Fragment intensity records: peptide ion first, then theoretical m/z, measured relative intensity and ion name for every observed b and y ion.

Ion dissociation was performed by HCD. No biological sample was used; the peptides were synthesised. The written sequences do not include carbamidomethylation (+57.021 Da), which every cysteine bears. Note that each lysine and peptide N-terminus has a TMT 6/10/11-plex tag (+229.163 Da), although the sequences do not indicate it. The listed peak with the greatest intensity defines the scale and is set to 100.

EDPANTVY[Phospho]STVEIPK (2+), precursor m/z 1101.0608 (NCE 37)
m/z: 359.21; Int: 11 b1 | m/z: 376.28; Int: 16 y1 | m/z: 473.33; Int: 100 y2 | m/z: 474.24; Int: 78 b2 | m/z: 571.29; Int: 3 b3 | m/z: 586.41; Int: 12 y3 | m/z: 642.33; Int: 7 b4 | m/z: 715.46; Int: 7 y4 | m/z: 756.37; Int: 8 b5 | m/z: 814.52; Int: 2 y5 |
m/z: 857.42; Int: 7 b6 | m/z: 956.49; Int: 6 b7 | m/z: 1002.60; Int: 2 y7 | m/z: 1199.52; Int: 3 b8 | m/z: 1245.63; Int: 2 y8 | m/z: 1615.71; Int: 3 b12 | m/z: 1728.79; Int: 2 b13

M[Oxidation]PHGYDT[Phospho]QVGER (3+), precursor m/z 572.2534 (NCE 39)
m/z: 175.12; Int: 100 y1 | m/z: 304.16; Int: 8 y2 | m/z: 306.16; Int: 82 b3^2 | m/z: 334.67; Int: 72 b4^2 | m/z: 361.18; Int: 58 y3 | m/z: 377.21; Int: 47 b1 | m/z: 416.20; Int: 17 b5^2 | m/z: 460.25; Int: 65 y4 | m/z: 473.72; Int: 32 b6^2 | m/z: 588.31; Int: 72 y5 |
m/z: 611.32; Int: 14 b3 | m/z: 668.34; Int: 8 b4

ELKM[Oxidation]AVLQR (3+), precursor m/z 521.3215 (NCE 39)
m/z: 175.12; Int: 100 y1 | m/z: 303.18; Int: 7 y2 | m/z: 359.21; Int: 32 b1 | m/z: 415.28; Int: 36 b3^2 | m/z: 416.26; Int: 7 y3 | m/z: 472.30; Int: 18 b2 | m/z: 488.80; Int: 16 b4^2 | m/z: 515.33; Int: 29 y4 | m/z: 524.32; Int: 30 b5^2 | m/z: 573.85; Int: 23 b6^2 |
m/z: 586.37; Int: 25 y5 | m/z: 602.38; Int: 5 y8^2 | m/z: 630.39; Int: 12 b7^2 | m/z: 694.42; Int: 7 b8^2

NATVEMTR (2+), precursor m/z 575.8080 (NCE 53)
m/z: 175.12; Int: 94 y1 | m/z: 276.17; Int: 14 y2 | m/z: 344.21; Int: 70 b1 | m/z: 407.21; Int: 24 y3 | m/z: 415.25; Int: 70 b2 | m/z: 516.30; Int: 100 b3 | m/z: 536.25; Int: 6 y4 | m/z: 615.37; Int: 28 b4 | m/z: 635.32; Int: 5 y5 | m/z: 736.37; Int: 3 y6 |
m/z: 744.41; Int: 17 b5 | m/z: 807.40; Int: 2 y7

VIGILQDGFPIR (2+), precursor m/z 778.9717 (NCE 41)
m/z: 175.12; Int: 33 y1 | m/z: 288.20; Int: 1 y2 | m/z: 329.24; Int: 52 b1 | m/z: 385.26; Int: 14 y3 | m/z: 442.32; Int: 19 b2 | m/z: 499.34; Int: 32 b3 | m/z: 532.32; Int: 3 y4 | m/z: 589.35; Int: 100 y5 | m/z: 612.43; Int: 30 b4 | m/z: 704.37; Int: 5 y6 |
m/z: 725.51; Int: 15 b5 | m/z: 832.43; Int: 4 y7 | m/z: 853.57; Int: 5 b6 | m/z: 945.52; Int: 7 y8 | m/z: 968.60; Int: 10 b7 | m/z: 1025.62; Int: 9 b8 | m/z: 1058.60; Int: 2 y9 | m/z: 1115.62; Int: 14 y10 | m/z: 1172.69; Int: 2 b9 | m/z: 1228.70; Int: 16 y11

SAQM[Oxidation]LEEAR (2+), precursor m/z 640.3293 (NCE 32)
m/z: 175.12; Int: 36 y1 | m/z: 246.16; Int: 100 y2 | m/z: 317.20; Int: 13 b1 | m/z: 375.20; Int: 26 y3 | m/z: 388.24; Int: 12 b2 | m/z: 504.24; Int: 4 y4 | m/z: 516.30; Int: 18 b3 | m/z: 617.33; Int: 8 y5 | m/z: 663.33; Int: 16 b4 | m/z: 764.36; Int: 4 y6 |
m/z: 776.42; Int: 11 b5 | m/z: 892.42; Int: 3 y7 | m/z: 905.46; Int: 21 b6 | m/z: 963.46; Int: 6 y8 | m/z: 1034.50; Int: 38 b7 | m/z: 1105.54; Int: 11 b8

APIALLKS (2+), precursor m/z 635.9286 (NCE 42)
m/z: 301.21; Int: 100 b1 | m/z: 398.26; Int: 12 b2 | m/z: 463.31; Int: 18 y2 | m/z: 511.34; Int: 18 b3 | m/z: 576.39; Int: 28 y3 | m/z: 582.38; Int: 33 b4 | m/z: 689.48; Int: 18 y4 | m/z: 695.47; Int: 20 b5 | m/z: 760.51; Int: 26 y5 | m/z: 808.55; Int: 5 b6 |
m/z: 873.60; Int: 4 y6 | m/z: 970.65; Int: 32 y7

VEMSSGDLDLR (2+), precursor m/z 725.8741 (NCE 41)
m/z: 175.12; Int: 31 y1 | m/z: 288.20; Int: 100 y2 | m/z: 329.24; Int: 11 b1 | m/z: 403.23; Int: 2 y3 | m/z: 458.28; Int: 19 b2 | m/z: 516.31; Int: 8 y4 | m/z: 589.32; Int: 8 b3 | m/z: 676.35; Int: 6 b4 | m/z: 688.36; Int: 1 y6 | m/z: 763.39; Int: 2 b5 |
m/z: 775.39; Int: 1 y7 | m/z: 820.41; Int: 2 b6 | m/z: 862.43; Int: 2 y8 | m/z: 935.43; Int: 17 b7 | m/z: 993.47; Int: 2 y9 | m/z: 1048.52; Int: 1 b8 | m/z: 1122.51; Int: 2 y10 | m/z: 1163.55; Int: 7 b9 | m/z: 1276.63; Int: 2 b10